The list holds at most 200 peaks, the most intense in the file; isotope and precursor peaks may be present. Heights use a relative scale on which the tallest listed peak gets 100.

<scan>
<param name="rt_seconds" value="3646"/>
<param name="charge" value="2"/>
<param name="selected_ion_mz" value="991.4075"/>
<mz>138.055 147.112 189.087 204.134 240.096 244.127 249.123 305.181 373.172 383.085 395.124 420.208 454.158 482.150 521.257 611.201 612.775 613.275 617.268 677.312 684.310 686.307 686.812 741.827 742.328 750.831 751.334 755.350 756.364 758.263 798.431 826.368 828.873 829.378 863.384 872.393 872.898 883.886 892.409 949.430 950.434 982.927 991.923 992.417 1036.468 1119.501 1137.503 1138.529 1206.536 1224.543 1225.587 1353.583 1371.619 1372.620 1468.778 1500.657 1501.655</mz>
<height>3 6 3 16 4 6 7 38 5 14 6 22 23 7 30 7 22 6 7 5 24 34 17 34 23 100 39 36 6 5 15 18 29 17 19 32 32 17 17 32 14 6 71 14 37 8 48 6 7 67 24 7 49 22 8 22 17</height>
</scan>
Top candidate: SC[Trioxidation]SGVEFSTSGHAYTDTGK [90%]
Chemical formula: C80H120N22O35S; Mass error: -0.1 ppm; Share of listed intensity explained: 83%; Cleavages seen: 17 of 18; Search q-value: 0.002; Source protein: Non-selective voltage-gated ion channel VDAC3 (VDAC3, Q9Y277); Position in protein: 35-53; Taxon: Homo sapiens; Neutral mass: 1980.800 Da
Interpreted peaks: {"147.112": "y1", "204.134": "y2", "305.181": "y3", "420.208": "y4", "521.257": "y5", "684.310": "y6", "755.350": "y7", "892.409": "y8", "949.430": "y9", "1036.468": "y10", "1137.503": "y11", "1224.543": "y12", "612.775": "y12++", "1371.619": "y13", "686.307": "y13++", "1500.657": "y14", "750.831": "y14++", "828.873": "y16++", "872.393": "y17++", "383.085": "b4", "482.150": "b5", "611.201": "b6", "758.263": "b7", "1119.501": "y11-H2O", "1206.536": "y12-H2O", "1353.583": "y13-H2O", "677.312": "y13-H2O++", "741.827": "y14-H2O++", "863.384": "y17-H2O++", "454.158": "a5", "189.087": "internal ST", "244.127": "internal SGV", "373.172": "internal SGVE", "395.124": "internal C[Trioxidation]SGV", "613.275": "y12++ M+1", "686.812": "y13++ M+1", "742.328": "y14-H2O++ M+1", "751.334": "y14++ M+1", "829.378": "y16++ M+1", "872.898": "y17++ M+1", "950.434": "y9 M+1", "1372.620": "y13 M+1", "1501.655": "y14 M+1"}

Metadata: Source organism: Homo sapiens. The study identifies PHF3 as a reader of the phosphorylated RNA polymerase II C-terminal domain and a regulator of transcription and mRNA stability. This dataset maps the PHF3 interactome: FLAG-tagged PHF3 was transiently expressed in HEK293T cells and immunoprecipitated with anti-FLAG beads, with empty-vector immunoprecipitations as controls, across several independent experiments. Sample conditions: strain: HEK293T; material: cells (anti-FLAG immunoprecipitate); time: 48 h after transfection; extract: glycine eluate, trypsin digest. Cleavage enzyme: trypsin. Peptides were fragmented with HCD and the spectra were recorded on Q Exactive.